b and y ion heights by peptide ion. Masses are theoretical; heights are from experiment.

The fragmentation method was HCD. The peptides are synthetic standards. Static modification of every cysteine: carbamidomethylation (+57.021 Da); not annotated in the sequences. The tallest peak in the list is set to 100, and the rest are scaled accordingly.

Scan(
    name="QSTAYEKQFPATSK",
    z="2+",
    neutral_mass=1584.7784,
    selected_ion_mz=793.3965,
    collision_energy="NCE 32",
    ions=[(1370.695, 7, "y12"), (1269.647, 17, "y11"), (1198.610, 39, "y10"), (1083.510, 7, "b9"), (1035.547, 42, "y9"), (936.442, 5, "b8"), (906.504, 31, "y8"), (778.409, 23, "y7"), (729.367, 29, "y13^2+"), (720.344, 6, "b13^2+"), (685.851, 18, "y12^2+"), (650.351, 39, "y6"), (635.327, 8, "y11^2+"), (599.809, 6, "y10^2+"), (503.282, 100, "y5"), (406.230, 6, "y4"), (335.193, 32, "y3"), (317.146, 13, "b3"), (234.145, 43, "y2"), (216.098, 20, "b2"), (147.113, 16, "y1")]
)

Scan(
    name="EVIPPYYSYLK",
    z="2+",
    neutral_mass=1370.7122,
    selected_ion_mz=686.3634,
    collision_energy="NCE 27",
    ions=[(1143.609, 5, "y9"), (1030.524, 88, "y8"), (933.472, 13, "y7"), (673.356, 2, "y5"), (515.766, 100, "y8^2+"), (467.239, 5, "y7^2+"), (342.202, 8, "b3"), (229.118, 35, "b2"), (147.113, 5, "y1")]
)

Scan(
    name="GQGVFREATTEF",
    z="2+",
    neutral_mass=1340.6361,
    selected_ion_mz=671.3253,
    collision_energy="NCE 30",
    ions=[(1176.564, 64, "b11"), (1156.563, 80, "y10"), (1099.542, 13, "y9"), (1047.522, 59, "b10"), (1000.473, 60, "y8"), (946.474, 54, "b9"), (853.405, 24, "y7"), (845.426, 59, "b8"), (774.389, 20, "b7"), (645.347, 25, "b6"), (524.265, 11, "b10^2+"), (396.177, 15, "y3"), (342.177, 12, "b4"), (295.129, 24, "y2"), (243.109, 40, "b3"), (186.087, 85, "b2"), (166.086, 100, "y1")]
)

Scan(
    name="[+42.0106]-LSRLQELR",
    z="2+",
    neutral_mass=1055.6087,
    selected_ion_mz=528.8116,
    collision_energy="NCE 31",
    ions=[(901.521, 1, "y7"), (882.504, 13, "b7"), (769.420, 66, "b6"), (658.388, 17, "y5"), (640.378, 9, "b5"), (545.304, 11, "y4"), (512.319, 4, "b4"), (451.264, 4, "y7^2+"), (417.246, 5, "y3"), (407.748, 2, "y6^2+"), (399.235, 12, "b3"), (385.214, 2, "b6^2+"), (288.203, 100, "y2"), (243.134, 3, "b2"), (175.119, 34, "y1")]
)

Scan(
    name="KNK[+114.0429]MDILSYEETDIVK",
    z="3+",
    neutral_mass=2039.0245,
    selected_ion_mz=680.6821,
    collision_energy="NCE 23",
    ions=[(1207.614, 3, "b9"), (1196.604, 13, "y10"), (1083.520, 100, "y9"), (1044.551, 18, "b8"), (996.488, 54, "y8"), (957.519, 34, "b7"), (956.472, 3, "y15^2+"), (947.467, 10, "b15^2+"), (897.933, 6, "b14^2+"), (844.435, 52, "b6"), (841.391, 5, "b13^2+"), (833.425, 70, "y7"), (783.877, 4, "b12^2+"), (733.353, 8, "b11^2+"), (731.350, 17, "b5"), (704.383, 45, "y6"), (668.832, 17, "b10^2+"), (616.324, 4, "b4"), (604.311, 14, "b9^2+"), (598.806, 12, "y10^2+"), (575.340, 14, "y5"), (542.264, 16, "y9^2+"), (522.779, 28, "b8^2+"), (498.748, 21, "y8^2+"), (485.283, 4, "b3"), (479.263, 38, "b7^2+"), (474.292, 5, "y4"), (422.721, 21, "b6^2+"), (366.179, 3, "b5^2+"), (359.265, 3, "y3"), (246.181, 4, "y2"), (243.145, 2, "b2"), (147.113, 9, "y1")]
)

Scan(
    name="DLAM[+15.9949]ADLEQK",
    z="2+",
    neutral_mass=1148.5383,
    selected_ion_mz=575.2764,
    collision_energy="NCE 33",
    ions=[(921.435, 50, "y8"), (850.398, 44, "y7"), (703.362, 97, "y6"), (632.325, 35, "y5"), (518.228, 5, "b5"), (517.763, 1, "y9^2+"), (517.298, 33, "y4"), (461.221, 14, "y8^2+"), (447.191, 13, "b4"), (425.702, 16, "y7^2+"), (404.214, 16, "y3"), (300.155, 49, "b3"), (275.171, 32, "y2"), (229.118, 100, "b2"), (147.113, 17, "y1")]
)